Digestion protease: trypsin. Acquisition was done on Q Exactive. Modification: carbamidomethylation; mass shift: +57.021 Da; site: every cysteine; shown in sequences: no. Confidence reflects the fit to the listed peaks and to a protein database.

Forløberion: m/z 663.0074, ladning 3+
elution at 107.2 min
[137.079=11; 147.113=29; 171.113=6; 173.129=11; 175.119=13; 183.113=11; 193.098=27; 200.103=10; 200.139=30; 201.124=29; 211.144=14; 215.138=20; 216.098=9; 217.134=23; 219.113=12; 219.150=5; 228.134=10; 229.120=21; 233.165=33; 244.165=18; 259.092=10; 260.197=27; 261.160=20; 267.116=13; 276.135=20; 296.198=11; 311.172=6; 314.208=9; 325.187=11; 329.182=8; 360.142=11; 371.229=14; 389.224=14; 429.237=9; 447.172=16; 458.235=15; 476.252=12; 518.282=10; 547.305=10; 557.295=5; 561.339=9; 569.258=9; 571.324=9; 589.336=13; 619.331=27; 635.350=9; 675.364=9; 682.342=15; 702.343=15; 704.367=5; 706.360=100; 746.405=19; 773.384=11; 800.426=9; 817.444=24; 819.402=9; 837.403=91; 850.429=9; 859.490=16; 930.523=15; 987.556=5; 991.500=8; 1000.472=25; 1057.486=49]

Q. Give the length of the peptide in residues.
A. 17 residues long.

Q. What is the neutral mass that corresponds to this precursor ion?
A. M = (m/z − 1.00728) × 3 = 1986.000 Da.

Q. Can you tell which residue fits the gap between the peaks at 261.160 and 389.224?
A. A difference of 128.064 is observed; it matches glutamine (Q), residue mass 128.059.

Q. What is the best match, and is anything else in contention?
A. IFQSLLDLGYMSTEELK
Confidence in the match: 99%

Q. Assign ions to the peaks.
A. y_6 (706.360); y_7 (837.403); y_9 (1057.486); a_2 (233.165); int SL (201.124); y_1 (147.113); y_2 (260.197); y_5 (619.331); y_8 (1000.472); b_7 (817.444); int LD (229.120); b_2 (261.160); int FQ (276.135); int STEE (447.172); b_4-H2O (458.235); b_8 (930.523); b_3 (389.224); y_3-H2O (371.229); b_5 (589.336); b_4 (476.252); int SL-H2O (183.113); int SLL-H2O (296.198); int SL-CO (173.129); int TEE (360.142); int EE (259.092); y_4 (518.282); a_5 (561.339); y_7-H2O (819.402); int SLLD (429.237); b_5-H2O (571.324); int QS (216.098); int SLL (314.208); b_7-NH3 (800.426); int QSL (329.182); int LG (171.113); int QSL-H2O (311.172); b_9 (987.556)

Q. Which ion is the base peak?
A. The identity of the m/z 706.360 peak is y_6: the last 6 residues (STEELK), charge 1+.

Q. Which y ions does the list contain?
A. y1, y2, y4, y5, y6, y7, y8 and y9.

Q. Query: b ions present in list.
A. b2, b3, b4, b5, b7, b8 and b9.

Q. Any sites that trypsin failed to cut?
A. Zero.